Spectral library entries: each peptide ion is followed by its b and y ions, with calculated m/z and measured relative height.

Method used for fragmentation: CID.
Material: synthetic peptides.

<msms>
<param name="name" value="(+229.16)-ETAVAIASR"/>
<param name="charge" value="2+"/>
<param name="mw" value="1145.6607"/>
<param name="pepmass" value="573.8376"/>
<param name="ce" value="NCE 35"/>
<mzs>175.119 262.151 333.188 344.211 359.213 446.272 460.260 517.309 531.298 616.378 630.366 687.415 701.403 788.462 814.487 885.524 972.556</mzs>
<intensities>16 3 7 2 35 9 18 22 26 17 49 26 100 62 62 36 27</intensities>
<annotation>"y(1)" "y(2)" "y(3)" "y(7)++" "b(1)" "y(4)" "b(2)" "y(5)" "b(3)" "y(6)" "b(4)" "y(7)" "b(5)" "y(8)" "b(6)" "b(7)" "b(8)"</annotation>
</msms>

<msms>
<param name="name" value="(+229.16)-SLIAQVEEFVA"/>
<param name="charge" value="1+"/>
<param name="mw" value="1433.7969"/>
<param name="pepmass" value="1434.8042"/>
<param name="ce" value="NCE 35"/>
<mzs>430.286 543.370 614.407 742.466 841.534 970.577 1099.620 1246.688 1345.756</mzs>
<intensities>9 23 41 91 77 68 100 77 45</intensities>
<annotation>"b(2)" "b(3)" "b(4)" "b(5)" "b(6)" "b(7)" "b(8)" "b(9)" "b(10)"</annotation>
</msms>

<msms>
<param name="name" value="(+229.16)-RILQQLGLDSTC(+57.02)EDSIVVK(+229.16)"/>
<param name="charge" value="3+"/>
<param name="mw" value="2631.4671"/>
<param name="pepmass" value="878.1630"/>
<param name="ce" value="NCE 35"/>
<mzs>344.252 376.276 386.271 434.782 475.344 499.355 519.835 574.413 576.377 612.439 677.406 687.497 727.930 740.498 741.371 774.529 807.945 868.557 889.556 929.980 973.496 981.641 1018.598 1030.038 1038.662 1079.572 1124.109 1129.107 1151.746 1178.629 1266.773 1279.677 1353.805 1366.708 1454.853 1481.735 1651.841</mzs>
<intensities>1 32 3 6 42 1 11 67 12 6 7 19 3 7 4 46 12 6 15 100 50 10 8 61 4 64 1 15 6 8 10 4 3 21 3 3 1</intensities>
<annotation>"y(4)++" "y(1)" "b(1)" "b(5)++" "y(2)" "b(2)" "b(7)++" "y(3)" "b(8)++" "b(3)" "b(10)++" "y(4)" "b(11)++" "b(4)" "y(11)++" "y(5)" "b(12)++" "b(5)" "y(6)" "b(14)++" "b(15)++" "b(6)" "y(7)" "b(16)++" "b(7)" "b(17)++" "y(18)++" "b(18)++" "b(8)" "y(8)" "b(9)" "y(9)" "b(10)" "y(10)" "b(11)" "y(11)" "y(13)"</annotation>
</msms>

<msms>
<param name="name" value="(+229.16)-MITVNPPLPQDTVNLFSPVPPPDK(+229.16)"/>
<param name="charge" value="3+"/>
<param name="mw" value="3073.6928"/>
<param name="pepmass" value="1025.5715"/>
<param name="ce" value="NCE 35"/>
<mzs>294.681 343.208 361.211 376.276 391.734 474.295 489.795 533.311 575.342 588.355 606.845 663.387 674.411 685.408 720.408 782.461 788.454 820.466 877.980 881.529 885.507 942.009 978.582 982.559 990.536 1047.078 1065.614 1095.643 1144.130 1201.152 1212.683 1250.686 1301.210 1320.755 1435.782 1439.810 1635.898 1863.025</mzs>
<intensities>2 2 2 12 35 6 7 8 5 10 2 2 25 7 4 100 73 1 2 3 3 3 58 4 9 2 30 28 21 8 10 6 2 2 2 2 5 1</intensities>
<annotation>"y(3)++" "y(4)++" "b(1)" "y(1)" "y(5)++" "b(2)" "y(7)++" "y(8)++" "b(3)" "y(3)" "y(9)++" "y(10)++" "b(4)" "y(4)" "y(11)++" "y(5)" "b(5)" "y(13)++" "y(14)++" "y(6)" "b(6)" "y(15)++" "y(7)" "b(7)" "y(16)++" "y(17)++" "y(8)" "b(8)" "y(19)++" "y(20)++" "y(9)" "y(21)++" "y(22)++" "b(10)" "b(11)" "y(11)" "b(13)" "b(15)"</annotation>
</msms>

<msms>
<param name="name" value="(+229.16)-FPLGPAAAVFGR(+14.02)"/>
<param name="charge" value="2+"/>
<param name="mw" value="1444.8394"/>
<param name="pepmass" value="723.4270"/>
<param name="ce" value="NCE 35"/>
<mzs>377.239 393.224 474.291 492.293 535.311 563.330 587.375 634.367 644.397 705.404 802.457 812.487 859.478 883.524 954.561 972.562 1053.629 1069.615 1200.698 1257.719</mzs>
<intensities>47 1 3 2 6 3 9 3 10 2 13 2 14 3 4 4 7 100 2 4</intensities>
<annotation>"b(1)" "y(3)" "b(2)" "y(4)" "y(11)++" "y(5)" "b(3)" "y(6)" "b(4)" "y(7)" "y(8)" "b(6)" "y(9)" "b(7)" "b(8)" "y(10)" "b(9)" "y(11)" "b(10)" "b(11)"</annotation>
</msms>

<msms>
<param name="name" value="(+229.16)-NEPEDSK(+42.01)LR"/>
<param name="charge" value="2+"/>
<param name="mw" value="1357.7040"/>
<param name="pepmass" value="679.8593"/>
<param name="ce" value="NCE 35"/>
<mzs>344.213 458.309 473.256 545.341 570.308 660.367 699.351 814.378 886.463 901.410 1015.505 1071.516 1184.600</mzs>
<intensities>12 1 47 100 1 11 9 87 52 6 7 8 10</intensities>
<annotation>"b(1)" "y(3)" "b(2)" "y(4)" "b(3)" "y(5)" "b(4)" "b(5)" "y(7)" "b(6)" "y(8)" "b(7)" "b(8)"</annotation>
</msms>

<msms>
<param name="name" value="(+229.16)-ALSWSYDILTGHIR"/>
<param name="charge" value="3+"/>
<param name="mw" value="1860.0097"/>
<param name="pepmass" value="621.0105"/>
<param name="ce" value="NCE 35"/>
<mzs>288.203 292.169 301.207 348.711 414.291 425.262 462.767 482.283 501.323 544.298 583.331 587.814 687.403 696.415 774.435 787.414 809.499 843.956 924.526 937.498 1052.525 1087.589 1165.609 1278.693</mzs>
<intensities>4 4 1 7 5 8 5 38 7 5 100 6 19 49 26 10 12 6 12 5 35 3 10 1</intensities>
<annotation>"y(2)" "y(5)++" "b(1)" "y(6)++" "b(2)" "y(3)" "y(8)++" "y(4)" "b(3)" "y(9)++" "y(5)" "y(10)++" "b(4)" "y(6)" "b(5)" "b(12)++" "y(7)" "b(13)++" "y(8)" "b(6)" "b(7)" "y(9)" "b(8)" "b(9)"</annotation>
</msms>

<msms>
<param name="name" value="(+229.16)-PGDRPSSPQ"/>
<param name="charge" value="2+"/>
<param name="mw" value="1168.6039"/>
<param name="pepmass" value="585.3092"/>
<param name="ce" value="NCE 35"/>
<mzs>244.129 328.190 331.161 376.716 384.244 393.691 418.193 420.232 422.201 463.748 499.271 512.275 515.246 655.372 671.347 752.425 786.374 839.457 843.396 926.489 1023.542</mzs>
<intensities>31 4 6 1 4 1 1 10 2 24 100 70 13 20 75 2 2 7 7 12 29</intensities>
<annotation>"y(2)" "b(4)++" "y(3)" "b(5)++" "b(2)" "y(7)++" "y(4)" "b(6)++" "y(8)++" "b(7)++" "b(3)" "b(8)++" "y(5)" "b(4)" "y(6)" "b(5)" "y(7)" "b(6)" "y(8)" "b(7)" "b(8)"</annotation>
</msms>

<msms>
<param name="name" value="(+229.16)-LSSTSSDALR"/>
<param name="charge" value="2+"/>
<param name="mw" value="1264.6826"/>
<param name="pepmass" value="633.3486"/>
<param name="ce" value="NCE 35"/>
<mzs>288.203 324.669 343.254 359.240 430.286 462.225 474.267 517.318 561.299 618.366 648.331 705.398 749.379 792.430 836.411 907.457 923.443 978.494 1091.578</mzs>
<intensities>1 6 16 59 7 2 3 7 12 22 3 5 6 7 11 100 36 26 17</intensities>
<annotation>"y(2)" "y(6)++" "b(1)" "y(3)" "b(2)" "y(9)++" "y(4)" "b(3)" "y(5)" "b(4)" "y(6)" "b(5)" "y(7)" "b(6)" "y(8)" "b(7)" "y(9)" "b(8)" "b(9)"</annotation>
</msms>

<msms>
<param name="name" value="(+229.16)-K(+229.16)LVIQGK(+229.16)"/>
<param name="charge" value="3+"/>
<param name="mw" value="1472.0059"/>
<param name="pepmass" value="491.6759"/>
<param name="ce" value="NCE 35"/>
<mzs>188.642 294.218 337.724 350.760 376.276 387.258 400.294 433.297 443.800 456.836 520.865 549.376 561.356 587.428 674.440 700.512 773.508 799.581 886.592 912.665 1040.723</mzs>
<intensities>2 12 1 46 100 10 71 36 7 50 23 11 30 9 43 3 5 5 4 3 2</intensities>
<annotation>"y(1)++" "b(1)++" "y(4)++" "b(2)++" "y(1)" "y(5)++" "b(3)++" "y(2)" "y(6)++" "b(4)++" "b(5)++" "b(6)++" "y(3)" "b(1)" "y(4)" "b(2)" "y(5)" "b(3)" "y(6)" "b(4)" "b(5)"</annotation>
</msms>